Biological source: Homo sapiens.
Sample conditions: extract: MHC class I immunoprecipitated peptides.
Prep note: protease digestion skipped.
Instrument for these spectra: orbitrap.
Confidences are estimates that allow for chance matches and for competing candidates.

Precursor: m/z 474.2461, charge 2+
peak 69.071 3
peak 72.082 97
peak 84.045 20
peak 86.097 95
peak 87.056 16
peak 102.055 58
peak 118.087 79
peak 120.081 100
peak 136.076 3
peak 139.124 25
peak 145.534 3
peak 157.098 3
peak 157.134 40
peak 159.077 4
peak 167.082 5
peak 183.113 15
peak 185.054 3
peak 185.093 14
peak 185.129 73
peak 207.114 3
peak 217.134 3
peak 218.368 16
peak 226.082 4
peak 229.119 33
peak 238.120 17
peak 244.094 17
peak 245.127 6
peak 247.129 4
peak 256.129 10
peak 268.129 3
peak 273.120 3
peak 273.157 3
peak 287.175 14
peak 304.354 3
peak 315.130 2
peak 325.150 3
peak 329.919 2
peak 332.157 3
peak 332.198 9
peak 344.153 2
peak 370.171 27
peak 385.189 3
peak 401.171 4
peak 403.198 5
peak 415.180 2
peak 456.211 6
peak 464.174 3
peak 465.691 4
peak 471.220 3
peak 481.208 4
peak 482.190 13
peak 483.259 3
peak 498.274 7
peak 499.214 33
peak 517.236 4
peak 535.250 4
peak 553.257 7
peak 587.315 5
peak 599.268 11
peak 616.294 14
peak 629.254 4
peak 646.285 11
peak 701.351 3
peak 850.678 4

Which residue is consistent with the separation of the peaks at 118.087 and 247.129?
A gap of 129.042 fits glutamate (E), residue mass 129.043.

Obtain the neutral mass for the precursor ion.
From (m/z − 1.00728) × 2 we get 946.478 Da.

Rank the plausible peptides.
  IAFPSANEV | 0.95

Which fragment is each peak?
72.082 (immonium V), 84.045 (immonium E-H2O), 86.097 (immonium L/I), 87.056 (immonium N), 102.055 (immonium E), 118.087 (y1), 120.081 (immonium F), 157.098 (internal PS-CO), 157.134 (a2), 159.077 (internal SA), 167.082 (internal PS-H2O), 185.093 (internal PS), 185.129 (b2), 217.134 (internal FP-CO), 226.082 (internal NE-H2O), 229.119 (y2-H2O), 238.120 (internal PSA-H2O), 244.094 (internal NE), 245.127 (internal FP), 247.129 (y2), 256.129 (internal PSA), 273.120 (internal SAN), 315.130 (internal ANE), 332.198 (b3), 370.171 (internal PSAN), 403.198 (internal AFPS), 415.180 (y4-NH3), 498.274 (b5-H2O), 499.214 (internal PSANE), 587.315 (b6), 599.268 (y6-NH3), 616.294 (y6)

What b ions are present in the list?
b2, b3 and b6.

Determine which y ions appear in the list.
y1, y2 and y6.

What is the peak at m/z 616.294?
Identity of m/z 616.294: y6 - the last 6 residues (PSANEV), charge 1+.